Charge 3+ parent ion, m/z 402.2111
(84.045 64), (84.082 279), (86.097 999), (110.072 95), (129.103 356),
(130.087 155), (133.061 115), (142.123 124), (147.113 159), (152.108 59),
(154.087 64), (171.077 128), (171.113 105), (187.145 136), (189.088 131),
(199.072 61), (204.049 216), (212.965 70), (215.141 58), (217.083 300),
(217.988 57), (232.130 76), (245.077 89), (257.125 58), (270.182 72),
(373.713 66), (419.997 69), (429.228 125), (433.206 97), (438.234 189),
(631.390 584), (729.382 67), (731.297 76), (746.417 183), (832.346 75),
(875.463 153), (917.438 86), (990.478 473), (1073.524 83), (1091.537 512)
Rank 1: LTDEDTRNLK (firm, 99%)
Modifications: none
Formula: C49H85N15O20
Precursor mass error: +1.6 ppm
Share of listed intensity explained: 68%
From protein: Protein OS-9 (OS9, Q13438)
Residues: 610-619
Taxon: Homo sapiens
Neutral mass: 1203.611 Da
Peak identities: 86.097 Imm-L/I, 631.390 y5, 1091.537 y9, 129.103 y1-H2O, 217.083 int(TD), 84.082 Imm-K-NH3, 438.234 y7++, 746.417 y6, 147.113 y1, 130.087 y1-NH3, 875.463 y7, 187.145 a2, 189.088 int(TD-CO), 429.228 y7-H2O++, 245.077 int(DE), 1073.524 y9-H2O, 373.713 y6++, 84.045 Imm-E-H2O, 199.072 int(TD-H2O), 215.141 b2

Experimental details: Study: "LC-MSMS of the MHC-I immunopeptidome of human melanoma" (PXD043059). Organism of origin: Homo sapiens. The study maps the MHC class I immunopeptidome of human melanoma to identify tumor antigens for immunotherapy. HLA class I-bound peptides were immunopurified and sequenced by LC-MS/MS, and the peptides were identified against sample-specific databases built from RNA-sequencing. The deposited runs come from several melanoma samples (cell lines or tumor tissues), each injected once or twice, with no treatment groups. Enzyme field: none; sample not digested. Instrument = orbitrap.